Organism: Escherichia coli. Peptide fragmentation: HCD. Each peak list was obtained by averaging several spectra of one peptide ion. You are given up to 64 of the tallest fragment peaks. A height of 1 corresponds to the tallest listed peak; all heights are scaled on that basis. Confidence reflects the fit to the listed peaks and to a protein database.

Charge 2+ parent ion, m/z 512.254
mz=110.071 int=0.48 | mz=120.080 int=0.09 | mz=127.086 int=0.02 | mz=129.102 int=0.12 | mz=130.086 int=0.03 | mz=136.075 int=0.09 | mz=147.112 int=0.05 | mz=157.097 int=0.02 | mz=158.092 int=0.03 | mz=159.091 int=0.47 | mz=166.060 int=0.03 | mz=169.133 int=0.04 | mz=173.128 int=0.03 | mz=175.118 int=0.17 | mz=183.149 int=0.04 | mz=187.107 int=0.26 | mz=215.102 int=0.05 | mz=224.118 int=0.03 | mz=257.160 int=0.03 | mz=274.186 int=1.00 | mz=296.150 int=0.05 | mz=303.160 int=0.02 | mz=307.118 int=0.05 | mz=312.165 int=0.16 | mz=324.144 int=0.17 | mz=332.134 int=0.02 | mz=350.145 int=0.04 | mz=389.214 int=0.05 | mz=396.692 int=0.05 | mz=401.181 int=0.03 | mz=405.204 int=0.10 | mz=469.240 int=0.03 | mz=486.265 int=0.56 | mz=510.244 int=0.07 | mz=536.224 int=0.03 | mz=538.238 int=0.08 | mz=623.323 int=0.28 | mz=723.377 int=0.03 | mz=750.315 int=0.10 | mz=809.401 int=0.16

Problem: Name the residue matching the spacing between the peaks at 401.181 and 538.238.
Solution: The observed gap, 137.057, agrees with the residue mass of histidine (H), 137.059.

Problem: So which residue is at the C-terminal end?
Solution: R = arginine.

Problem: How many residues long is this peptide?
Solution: Its length is 8 residues.

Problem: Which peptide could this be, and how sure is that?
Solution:
* DVWHPDVR: almost certain, 99%

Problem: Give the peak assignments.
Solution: [(175.118, "y1 +R"), (274.186, "y2 +V"), (389.214, "y3 +D"), (486.265, "y4 +P"), (623.323, "y5 +H"), (312.165, "y5²⁺"), (809.401, "y6 +W"), (405.204, "y6²⁺"), (215.102, "b2 +DV"), (401.181, "b3 +W"), (538.238, "b4 +H"), (750.315, "b6 +PD"), (158.092, "y1-NH3"), (257.160, "y2-NH3"), (469.240, "y4-NH3"), (303.160, "y5-H2O²⁺"), (396.692, "y6-NH3²⁺"), (187.107, "a2"), (510.244, "a4"), (296.150, "int(WH-CO)"), (324.144, "int(WH)"), (350.145, "int(HPD)"), (536.224, "int(WHPD)"), (110.071, "immonium H"), (159.091, "immonium W")]

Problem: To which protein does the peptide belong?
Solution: Oligopeptidase A (prlC, P27298), residues 385 to 392.

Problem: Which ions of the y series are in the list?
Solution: y1, y2, y3, y4, y5 and y6.